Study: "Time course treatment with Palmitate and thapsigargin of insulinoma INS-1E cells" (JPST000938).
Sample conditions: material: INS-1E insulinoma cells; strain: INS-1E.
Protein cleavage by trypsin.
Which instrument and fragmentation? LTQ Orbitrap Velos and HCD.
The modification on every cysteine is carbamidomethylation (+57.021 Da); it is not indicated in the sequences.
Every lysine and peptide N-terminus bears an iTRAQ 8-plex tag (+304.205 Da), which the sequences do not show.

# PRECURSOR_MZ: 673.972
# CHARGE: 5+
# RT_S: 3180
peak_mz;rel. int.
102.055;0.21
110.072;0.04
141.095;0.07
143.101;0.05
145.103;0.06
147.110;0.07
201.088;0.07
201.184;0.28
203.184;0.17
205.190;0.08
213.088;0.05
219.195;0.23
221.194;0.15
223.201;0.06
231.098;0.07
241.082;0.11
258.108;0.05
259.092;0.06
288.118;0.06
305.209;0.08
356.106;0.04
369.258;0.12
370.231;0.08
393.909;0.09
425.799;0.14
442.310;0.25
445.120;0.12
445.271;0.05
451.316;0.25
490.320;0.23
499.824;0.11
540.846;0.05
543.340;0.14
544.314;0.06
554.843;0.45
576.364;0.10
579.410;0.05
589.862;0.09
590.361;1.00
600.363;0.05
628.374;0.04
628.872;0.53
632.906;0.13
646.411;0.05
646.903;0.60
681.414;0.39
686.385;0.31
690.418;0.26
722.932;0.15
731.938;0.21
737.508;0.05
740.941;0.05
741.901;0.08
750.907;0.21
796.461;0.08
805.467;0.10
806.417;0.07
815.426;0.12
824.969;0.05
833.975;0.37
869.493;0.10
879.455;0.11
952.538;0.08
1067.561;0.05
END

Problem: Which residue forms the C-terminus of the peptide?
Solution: K (lysine).

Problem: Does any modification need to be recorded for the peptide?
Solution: No.

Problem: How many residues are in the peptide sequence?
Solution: Number of residues: 20.

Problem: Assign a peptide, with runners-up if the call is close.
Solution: KLEEALSTEGAEENGNSDKK - 0.99

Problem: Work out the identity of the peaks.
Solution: 590.36 = b5(2+), 646.90 = b6(2+), 628.87 = y6(2+), 554.84 = b4(2+), 681.41 = b7-18(2+), 833.98 = b10(2+), 690.42 = b7(2+), 451.32 = y1, 442.31 = y2(2+), 490.32 = b3(2+), 102.06 = immonium E, 731.94 = b8-18(2+), 543.34 = y4(2+), 425.80 = b2(2+), 369.26 = b1(2+), 499.82 = y3(2+), 241.08 = EE-18 internal, 805.47 = b9(2+), 869.49 = b11(2+), 305.21 = tag ion, 796.46 = b9-18(2+), 741.90 = y8-17(2+), 806.42 = y9-17(2+), 231.10 = TE internal, 201.09 = EA internal, 288.12 = TEG internal, 259.09 = EE internal, 737.51 = b1, 600.36 = y5(2+), 824.97 = b10-18(2+), 740.94 = b8(2+), 213.09 = TE-18 internal, 258.11 = EGA internal

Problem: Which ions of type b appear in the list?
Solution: b1, b2, b3, b4, b5, b6, b7, b8, b9, b10 and b11.

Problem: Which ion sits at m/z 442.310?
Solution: It is y2(2+) at m/z 442.310: the last 2 residues (KK), charge 2+.

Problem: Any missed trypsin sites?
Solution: Missed cleavage count: 2; located after K1 and K19.